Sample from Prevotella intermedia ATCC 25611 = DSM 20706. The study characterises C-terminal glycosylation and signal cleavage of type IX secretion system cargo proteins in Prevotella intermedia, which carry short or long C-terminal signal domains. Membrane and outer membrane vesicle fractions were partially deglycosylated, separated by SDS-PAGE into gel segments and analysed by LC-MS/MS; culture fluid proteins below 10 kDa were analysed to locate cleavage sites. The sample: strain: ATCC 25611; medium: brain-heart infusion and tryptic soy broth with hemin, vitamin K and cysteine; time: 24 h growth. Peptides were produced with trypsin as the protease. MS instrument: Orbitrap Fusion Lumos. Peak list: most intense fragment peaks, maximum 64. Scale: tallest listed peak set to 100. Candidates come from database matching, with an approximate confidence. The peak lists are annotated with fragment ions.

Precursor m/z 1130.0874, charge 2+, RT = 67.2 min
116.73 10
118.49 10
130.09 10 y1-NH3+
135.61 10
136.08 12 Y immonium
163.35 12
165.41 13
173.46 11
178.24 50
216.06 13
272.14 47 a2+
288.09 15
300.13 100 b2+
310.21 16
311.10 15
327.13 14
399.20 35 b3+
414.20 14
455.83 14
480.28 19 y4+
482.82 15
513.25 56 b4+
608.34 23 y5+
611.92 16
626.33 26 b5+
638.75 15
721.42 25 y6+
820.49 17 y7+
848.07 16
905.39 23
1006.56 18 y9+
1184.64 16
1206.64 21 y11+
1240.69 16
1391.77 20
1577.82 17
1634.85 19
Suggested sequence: (+26.02)-SWVNINEALEADAVIQGYIK, probability 85%
Modifications: an acetaldehyde adduct on the N-terminus
Calculated mass: 2258.1583 Da
Mass error: +0.9 ppm
Intensity explained: 51%
Backbone bonds with an ion: 10 of 19
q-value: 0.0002
Measured neutral mass: 2258.160 Da
Stretches of unproven order: S1-W2, N6-L9, E10-A11, D12-A13, G17-K20